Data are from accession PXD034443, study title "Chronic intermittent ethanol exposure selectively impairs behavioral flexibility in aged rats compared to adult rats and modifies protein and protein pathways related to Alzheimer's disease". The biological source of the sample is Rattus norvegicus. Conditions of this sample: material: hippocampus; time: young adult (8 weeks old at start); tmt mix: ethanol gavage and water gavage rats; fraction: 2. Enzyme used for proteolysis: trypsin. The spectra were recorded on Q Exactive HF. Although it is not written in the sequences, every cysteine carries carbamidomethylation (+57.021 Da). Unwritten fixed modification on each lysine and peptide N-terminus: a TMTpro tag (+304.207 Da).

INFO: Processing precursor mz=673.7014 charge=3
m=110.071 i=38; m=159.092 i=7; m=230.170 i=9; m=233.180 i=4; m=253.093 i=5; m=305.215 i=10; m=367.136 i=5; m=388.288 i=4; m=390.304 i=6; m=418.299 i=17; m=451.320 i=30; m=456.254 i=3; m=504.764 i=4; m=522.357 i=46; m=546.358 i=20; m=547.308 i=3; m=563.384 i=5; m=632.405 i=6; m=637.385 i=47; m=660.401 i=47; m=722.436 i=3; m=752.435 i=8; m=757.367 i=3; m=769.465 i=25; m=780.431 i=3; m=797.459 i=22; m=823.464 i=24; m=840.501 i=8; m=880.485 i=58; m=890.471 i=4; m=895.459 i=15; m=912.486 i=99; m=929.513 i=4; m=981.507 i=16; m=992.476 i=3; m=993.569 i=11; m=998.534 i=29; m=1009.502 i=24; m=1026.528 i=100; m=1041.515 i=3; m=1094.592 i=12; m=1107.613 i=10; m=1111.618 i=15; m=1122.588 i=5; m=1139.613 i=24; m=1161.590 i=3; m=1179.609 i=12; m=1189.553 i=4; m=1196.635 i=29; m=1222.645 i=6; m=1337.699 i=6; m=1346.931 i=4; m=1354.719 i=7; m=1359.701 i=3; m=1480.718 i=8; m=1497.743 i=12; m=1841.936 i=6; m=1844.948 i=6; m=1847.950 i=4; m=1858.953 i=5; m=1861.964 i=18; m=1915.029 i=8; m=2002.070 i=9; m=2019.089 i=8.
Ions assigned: 110.071 imm. H; 159.092 imm. W; 253.093 internal HD; 305.215 cleaved tag; 367.136 internal NHD; 390.304 a1; 418.299 b1; 451.320 y1; 504.764 b6-H2O++; 522.357 y2; 546.358 b2; 632.405 a3; 637.385 y3; 660.401 b3; 769.465 a4; 780.431 b4-NH3; 797.459 b4; 823.464 y4; 880.485 y5; 895.459 b5-NH3; 912.486 b5; 993.569 y6; 998.534 a6; 1009.502 b6-NH3; 1026.528 b6; 1107.613 y7; 1111.618 a7; 1122.588 b7-NH3; 1139.613 b7; 1179.609 b8-NH3; 1196.635 b8; 1222.645 y8; 1359.701 y9; 1480.718 b10-NH3; 1497.743 b10; 2019.089 precursor
Proposed sequence: IQNHDNLGWDAK
Match confidence: very strong, 99%
Modified residues: only the fixed ones
Molecular formula: C77[13C]14H141N21[15N]4O26
Monoisotopic mass: 2018.0831 Da
Precursor error: -0.3 ppm
Intensity explained: 83%
Bonds covered: 11 of 11
Protein: Iron-sulfur clusters transporter ABCB7, mitochondrial (Abcb7, Q704E8)
Position in protein: 712-723
Measured neutral mass: 2018.082 Da